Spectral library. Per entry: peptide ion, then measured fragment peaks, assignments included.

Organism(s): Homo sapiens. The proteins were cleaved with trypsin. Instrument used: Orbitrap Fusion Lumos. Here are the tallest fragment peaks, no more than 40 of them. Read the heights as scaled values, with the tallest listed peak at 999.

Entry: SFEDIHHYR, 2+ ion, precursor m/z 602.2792
129.102 38
175.119 71 y1
185.164 99
199.180 632
207.112 197 a2
212.102 36
213.159 32
227.175 237
235.107 77 b2
254.150 30
284.197 55
306.654 32 y4²⁺
325.187 47
332.193 102
338.182 64 y2
430.742 33
451.714 29
461.235 90
475.241 94 y3
476.235 33
479.177 45 b4
480.226 79
485.232 30 y7²⁺
513.352 29
536.768 55
590.278 53
593.294 33
612.300 122 y4
691.324 56
725.385 52 y5
748.347 316
819.383 280
840.409 65 y6
920.429 100
959.440 156
969.450 103 y7
977.451 999
990.519 134
1072.522 37
1090.535 171
Est. probability: 0.99